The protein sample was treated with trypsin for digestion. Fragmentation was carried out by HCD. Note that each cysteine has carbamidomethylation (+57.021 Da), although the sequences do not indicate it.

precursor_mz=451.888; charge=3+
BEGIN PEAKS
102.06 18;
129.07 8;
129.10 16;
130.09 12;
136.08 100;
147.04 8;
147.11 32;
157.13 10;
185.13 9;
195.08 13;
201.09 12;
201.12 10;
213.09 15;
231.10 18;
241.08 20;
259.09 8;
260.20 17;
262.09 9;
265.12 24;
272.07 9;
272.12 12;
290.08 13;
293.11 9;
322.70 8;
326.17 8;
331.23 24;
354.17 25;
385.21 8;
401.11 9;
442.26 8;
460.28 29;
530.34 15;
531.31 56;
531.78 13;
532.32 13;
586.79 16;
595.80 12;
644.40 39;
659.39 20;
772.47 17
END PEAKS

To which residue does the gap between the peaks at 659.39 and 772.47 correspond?
The observed gap, 113.08, agrees with the residue mass of leucine or isoleucine (L/I), 113.08.

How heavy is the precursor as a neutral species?
Applying (m/z − 1.00728) × 3 yields 1352.642 Da.

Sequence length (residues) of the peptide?
A total of 10 residues.

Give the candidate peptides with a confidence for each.
YECELENLRK
Confidence in the match: confident, 99%

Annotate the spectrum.
- 147.11: y1 +K
- 530.34: y4 +NLR
- 659.39: y5 +E
- 772.47: y6 +L
- 595.80: y9^2+ +ECE
- 293.11: b2 +YE
- 129.10: y1-18
- 130.09: y1-17
- 586.79: y9-18^2+
- 265.12: a2
- 102.06: Imm-E
- 136.08: Imm-Y